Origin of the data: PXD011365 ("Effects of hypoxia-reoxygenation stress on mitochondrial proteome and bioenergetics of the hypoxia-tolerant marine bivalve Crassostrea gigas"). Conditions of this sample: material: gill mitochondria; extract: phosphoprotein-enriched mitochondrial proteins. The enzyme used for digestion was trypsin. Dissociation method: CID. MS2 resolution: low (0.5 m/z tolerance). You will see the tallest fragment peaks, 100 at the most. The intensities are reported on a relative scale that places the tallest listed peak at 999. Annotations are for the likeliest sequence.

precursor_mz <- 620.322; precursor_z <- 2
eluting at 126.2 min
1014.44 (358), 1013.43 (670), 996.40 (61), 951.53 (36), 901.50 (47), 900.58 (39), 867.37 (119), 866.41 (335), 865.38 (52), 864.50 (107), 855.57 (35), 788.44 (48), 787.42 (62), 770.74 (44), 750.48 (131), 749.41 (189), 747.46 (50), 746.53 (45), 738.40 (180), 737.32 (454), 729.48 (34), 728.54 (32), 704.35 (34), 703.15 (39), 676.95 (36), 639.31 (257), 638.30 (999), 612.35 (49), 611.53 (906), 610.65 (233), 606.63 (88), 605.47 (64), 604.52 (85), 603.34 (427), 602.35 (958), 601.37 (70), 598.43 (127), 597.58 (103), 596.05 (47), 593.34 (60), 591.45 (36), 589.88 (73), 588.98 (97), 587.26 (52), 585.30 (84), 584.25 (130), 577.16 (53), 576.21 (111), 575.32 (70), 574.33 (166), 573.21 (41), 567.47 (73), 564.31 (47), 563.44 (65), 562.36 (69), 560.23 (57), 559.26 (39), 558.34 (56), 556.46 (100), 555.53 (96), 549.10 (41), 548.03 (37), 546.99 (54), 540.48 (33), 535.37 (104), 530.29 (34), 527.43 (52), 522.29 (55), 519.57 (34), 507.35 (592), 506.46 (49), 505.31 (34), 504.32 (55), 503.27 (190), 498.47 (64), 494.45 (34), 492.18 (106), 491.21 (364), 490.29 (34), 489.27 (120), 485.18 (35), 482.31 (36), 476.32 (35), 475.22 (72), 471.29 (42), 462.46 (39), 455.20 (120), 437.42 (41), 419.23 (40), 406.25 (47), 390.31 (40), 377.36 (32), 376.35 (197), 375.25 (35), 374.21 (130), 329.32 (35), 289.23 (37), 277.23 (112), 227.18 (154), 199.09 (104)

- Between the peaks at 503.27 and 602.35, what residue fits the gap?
  The spacing comes out at 99.08. That corresponds to valine (V), residue mass 99.07.

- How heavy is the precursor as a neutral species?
  The value is 1238.629 Da, the product of (m/z − 1.00728) and 2.

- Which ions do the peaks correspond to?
  199.09 a2; 227.18 b2; 289.23 y2; 374.21 b3; 375.25 b3 isotope; 475.22 a4; 485.18 b4-H2O; 491.21 y4; 492.18 y4 isotope; 503.27 b4; 504.32 b4 isotope; 507.35 y8^2; 574.33 a5; 584.25 b5-H2O; 602.35 b5; 603.34 b5 isotope; 611.53 parent-H2O^2; 638.30 y5; 639.31 y5 isotope; 737.32 y6; 738.40 y6 isotope; 749.41 b6; 864.50 b7; 865.38 b7 isotope; 866.41 y7; 867.37 y7 isotope; 951.53 b8; 996.40 y8-NH3; 1013.43 y8; 1014.44 y8 isotope

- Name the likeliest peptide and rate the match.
  * LLFEVFDSNR - confident, 99%

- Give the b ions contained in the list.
  b2, b3, b4, b5, b6, b7 and b8.